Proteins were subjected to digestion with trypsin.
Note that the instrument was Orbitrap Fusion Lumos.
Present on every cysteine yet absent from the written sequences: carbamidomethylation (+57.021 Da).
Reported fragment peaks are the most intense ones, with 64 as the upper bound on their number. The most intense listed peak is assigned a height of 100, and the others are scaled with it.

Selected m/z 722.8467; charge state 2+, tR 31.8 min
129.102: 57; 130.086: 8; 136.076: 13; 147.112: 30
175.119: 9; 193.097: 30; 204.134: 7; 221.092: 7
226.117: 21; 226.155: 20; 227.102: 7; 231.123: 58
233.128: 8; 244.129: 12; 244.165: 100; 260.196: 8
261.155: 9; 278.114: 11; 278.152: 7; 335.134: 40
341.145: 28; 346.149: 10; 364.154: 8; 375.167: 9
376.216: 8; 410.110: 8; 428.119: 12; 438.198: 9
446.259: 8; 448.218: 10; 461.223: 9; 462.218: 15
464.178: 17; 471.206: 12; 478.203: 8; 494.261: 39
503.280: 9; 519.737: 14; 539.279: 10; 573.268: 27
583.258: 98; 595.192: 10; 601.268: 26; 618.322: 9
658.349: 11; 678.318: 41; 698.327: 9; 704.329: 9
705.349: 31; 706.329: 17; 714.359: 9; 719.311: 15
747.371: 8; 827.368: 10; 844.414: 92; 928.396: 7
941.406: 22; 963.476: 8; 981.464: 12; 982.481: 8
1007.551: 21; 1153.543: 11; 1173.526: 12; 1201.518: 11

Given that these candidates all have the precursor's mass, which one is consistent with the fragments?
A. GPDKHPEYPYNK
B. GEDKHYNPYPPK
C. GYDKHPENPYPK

C - GYDKHPENPYPK. b and y ions matched in the spectrum: 2 for A, 6 for B and 14 for C.

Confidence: 99%
Peak identities: {"129.102": "y1-H2O", "130.086": "y1-NH3", "136.076": "imm Y", "147.112": "y1", "193.097": "a2", "221.092": "b2", "226.155": "y2-H2O", "227.102": "PE internal", "244.129": "DK internal", "244.165": "y2", "341.145": "PEN internal", "375.167": "NPY internal", "438.198": "PENP internal", "471.206": "b8^2", "478.203": "HPEN internal", "519.737": "b9^2", "583.258": "b5-H2O", "601.268": "b5", "618.322": "y5", "698.327": "b6", "747.371": "y6", "827.368": "b7", "844.414": "y7", "941.406": "b8", "963.476": "y8-H2O", "981.464": "y8", "1173.526": "a10", "1201.518": "b10"}